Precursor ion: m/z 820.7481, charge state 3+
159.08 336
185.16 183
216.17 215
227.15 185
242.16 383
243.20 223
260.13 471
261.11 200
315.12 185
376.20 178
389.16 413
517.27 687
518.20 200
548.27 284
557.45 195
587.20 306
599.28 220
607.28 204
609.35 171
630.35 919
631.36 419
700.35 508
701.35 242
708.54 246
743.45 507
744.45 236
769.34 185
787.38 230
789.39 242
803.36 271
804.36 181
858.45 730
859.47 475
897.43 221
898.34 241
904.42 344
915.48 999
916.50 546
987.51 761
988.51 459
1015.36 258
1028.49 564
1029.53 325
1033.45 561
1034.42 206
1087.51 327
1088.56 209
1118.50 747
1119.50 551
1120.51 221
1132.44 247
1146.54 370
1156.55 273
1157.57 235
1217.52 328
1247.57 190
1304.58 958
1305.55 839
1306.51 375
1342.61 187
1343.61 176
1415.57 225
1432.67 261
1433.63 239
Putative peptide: KLETDISQIQGEMEDIIQEAR[Methyl]
Match confidence: likely
Other candidates: KLETDISQIQGEMEDIIQE[Methyl]AR (long shot)
The doubt is over which residue is modified.
Source protein: Myosin-1 (MYH1, P12882) | Location: 1733-1753 | Taxon: Homo sapiens
Annotation (top candidate): 915.48: b8; 1304.58: y11; 630.35: y5; 1305.55: y11 iso1; 987.51: y8; 1118.50: y9; 858.45: y7; 517.27: y4; 1028.49: b9; 1119.50: y9 iso1; 916.50: b8 iso1; 700.35: b6; 743.45: y6; 260.13: y2; 988.51: y8 iso1; 631.36: y5 iso1; 389.16: y3; 242.16: b2; 1029.53: b9 iso1; 587.20: b5; 1156.55: b10; 1432.67: y12; 701.35: b6 iso1; 898.34: b8-NH3; 1433.63: y12 iso1; 744.45: y6 iso1; 1157.57: b10 iso1; 787.38: b7; 1415.57: y12-NH3; 897.43: b8-H2O; 607.28: b11^2; 518.20: y4 iso1; 1247.57: y10; 1342.61: b12; 769.34: b7-H2O; 1343.61: b12 iso1

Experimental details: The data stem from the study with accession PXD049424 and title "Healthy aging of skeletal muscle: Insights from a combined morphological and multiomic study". The sample was sourced from Homo sapiens. Proteins were cut into peptides with trypsin. MS2 spectra: HCD, acquired on Orbitrap Fusion Lumos. MS2 resolution: low (0.5 m/z tolerance).